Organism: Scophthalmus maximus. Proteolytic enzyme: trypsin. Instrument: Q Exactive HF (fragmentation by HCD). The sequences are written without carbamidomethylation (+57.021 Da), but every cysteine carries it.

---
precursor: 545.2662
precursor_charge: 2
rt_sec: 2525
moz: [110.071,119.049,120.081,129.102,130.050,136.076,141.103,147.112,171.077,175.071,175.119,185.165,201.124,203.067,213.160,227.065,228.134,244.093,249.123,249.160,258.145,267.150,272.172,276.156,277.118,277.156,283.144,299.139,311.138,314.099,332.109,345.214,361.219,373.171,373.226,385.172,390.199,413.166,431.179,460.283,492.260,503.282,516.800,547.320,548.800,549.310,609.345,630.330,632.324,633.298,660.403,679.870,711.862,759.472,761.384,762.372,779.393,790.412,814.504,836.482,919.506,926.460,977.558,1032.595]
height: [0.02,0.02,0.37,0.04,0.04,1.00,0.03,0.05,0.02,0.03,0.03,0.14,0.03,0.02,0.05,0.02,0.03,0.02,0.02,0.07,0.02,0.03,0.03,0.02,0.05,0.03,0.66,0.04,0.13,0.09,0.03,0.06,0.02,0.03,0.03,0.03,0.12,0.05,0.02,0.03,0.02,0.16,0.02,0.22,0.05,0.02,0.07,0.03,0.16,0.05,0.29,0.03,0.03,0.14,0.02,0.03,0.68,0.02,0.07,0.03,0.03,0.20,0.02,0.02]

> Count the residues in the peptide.
Residues: 8.

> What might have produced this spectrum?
{"YFFELNEK": 0.99}

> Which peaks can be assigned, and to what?
120.08	imm F
129.10	y1-H2O
136.08	imm Y
147.11	y1
228.13	internal LN
244.09	internal NE
249.12	internal FE-CO
258.15	y2-H2O
276.16	y2
277.12	internal FE
283.14	a2
311.14	b2
373.17	y3-NH3
390.20	y3
503.28	y4
632.32	y5
761.38	y6-H2O
762.37	y6-NH3
779.39	y6
926.46	y7

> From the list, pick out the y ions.
y1, y2, y3, y4, y5, y6 and y7.

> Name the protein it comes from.
Vitronectin a (VTN, A0A8D3B6X1), residues 217 to 224; the same sequence is also encoded elsewhere (other genes: 2).

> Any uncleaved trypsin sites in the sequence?
None present.